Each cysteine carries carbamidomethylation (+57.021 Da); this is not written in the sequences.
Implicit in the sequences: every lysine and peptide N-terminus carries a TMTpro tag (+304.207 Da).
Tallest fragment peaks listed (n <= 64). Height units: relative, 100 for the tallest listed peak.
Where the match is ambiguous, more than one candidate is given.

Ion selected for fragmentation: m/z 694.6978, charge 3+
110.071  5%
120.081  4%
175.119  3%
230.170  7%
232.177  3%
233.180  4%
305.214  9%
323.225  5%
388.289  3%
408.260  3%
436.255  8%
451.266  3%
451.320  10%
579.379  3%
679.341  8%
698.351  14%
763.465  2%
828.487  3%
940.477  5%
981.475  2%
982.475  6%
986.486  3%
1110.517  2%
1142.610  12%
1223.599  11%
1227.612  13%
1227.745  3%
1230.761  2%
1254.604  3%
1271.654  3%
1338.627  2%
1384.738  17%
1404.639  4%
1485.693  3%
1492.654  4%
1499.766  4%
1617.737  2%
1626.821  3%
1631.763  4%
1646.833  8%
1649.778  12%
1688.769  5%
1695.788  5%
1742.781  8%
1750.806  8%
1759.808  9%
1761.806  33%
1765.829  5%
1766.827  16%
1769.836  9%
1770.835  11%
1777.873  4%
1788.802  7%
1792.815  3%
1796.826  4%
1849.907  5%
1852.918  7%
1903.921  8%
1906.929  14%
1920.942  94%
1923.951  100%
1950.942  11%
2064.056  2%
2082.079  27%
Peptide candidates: no confident match
Measured neutral mass: 2081.072 Da

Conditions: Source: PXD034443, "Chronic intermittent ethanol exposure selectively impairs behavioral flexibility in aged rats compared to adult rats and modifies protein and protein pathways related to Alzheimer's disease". Organism of origin: Rattus norvegicus. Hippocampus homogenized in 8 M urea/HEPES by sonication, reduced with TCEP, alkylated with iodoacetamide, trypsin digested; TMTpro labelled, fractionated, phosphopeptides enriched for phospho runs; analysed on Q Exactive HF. Conditions of this sample: material: hippocampus; time: aged (70 weeks old at start); tmt mix: ethanol gavage and water gavage rats; fraction: 1. Digestion of the proteins employed trypsin. Run on Q Exactive HF.